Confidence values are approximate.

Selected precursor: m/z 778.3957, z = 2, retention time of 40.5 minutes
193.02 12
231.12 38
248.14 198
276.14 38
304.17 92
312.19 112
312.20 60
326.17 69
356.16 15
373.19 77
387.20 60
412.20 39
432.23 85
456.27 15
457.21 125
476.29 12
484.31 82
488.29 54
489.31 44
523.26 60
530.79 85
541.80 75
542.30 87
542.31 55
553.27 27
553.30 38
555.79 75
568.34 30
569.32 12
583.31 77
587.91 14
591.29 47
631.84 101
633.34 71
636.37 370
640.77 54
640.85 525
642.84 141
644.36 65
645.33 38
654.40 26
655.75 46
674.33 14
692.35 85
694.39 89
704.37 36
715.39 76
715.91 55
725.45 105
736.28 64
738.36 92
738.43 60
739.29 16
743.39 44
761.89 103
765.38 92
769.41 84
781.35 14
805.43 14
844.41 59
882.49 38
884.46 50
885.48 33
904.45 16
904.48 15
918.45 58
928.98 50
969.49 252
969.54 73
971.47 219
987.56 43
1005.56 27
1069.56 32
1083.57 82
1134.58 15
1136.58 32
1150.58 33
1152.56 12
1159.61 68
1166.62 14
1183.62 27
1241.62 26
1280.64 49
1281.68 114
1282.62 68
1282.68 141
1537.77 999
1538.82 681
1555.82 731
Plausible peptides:
- QFPTIGFEKETMK: strong
Chemical formula: C71H110N16O21S
Calculated monoisotopic mass: 1554.7752 Da
Share of listed intensity explained: 23%
Backbone bonds with an ion: 6 of 12
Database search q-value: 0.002
Precursor neutral mass: 1554.777 Da
Order not fixed by the main ion series: Q1-F2, E8-K13
Ions assigned:
a2	248.14
b2	276.14
b3-NH3	356.16
b3	373.19
b4-NH3	457.21
y9^2+	541.80
y9^2+ M+1	542.30
b5-H2O	569.32
y10-H2O^2+	583.31
y11-H2O^2+	631.84
y11^2+	640.85
b6	644.36
y6	765.38
parent-H2O^2+	769.41
y8	969.49
b10-H2O	1159.61
y10	1183.62

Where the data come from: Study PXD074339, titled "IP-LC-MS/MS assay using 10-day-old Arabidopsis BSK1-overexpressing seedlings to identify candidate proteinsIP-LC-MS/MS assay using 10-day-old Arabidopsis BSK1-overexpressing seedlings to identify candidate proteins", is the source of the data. Origin (species): Arabidopsis thaliana. The study seeks proteins that interact with the kinase BSK1 in Arabidopsis. Proteins were subjected to digestion with trypsin. The peptide ions were fragmented by CID; the mass spectrometer was timsTOF Pro.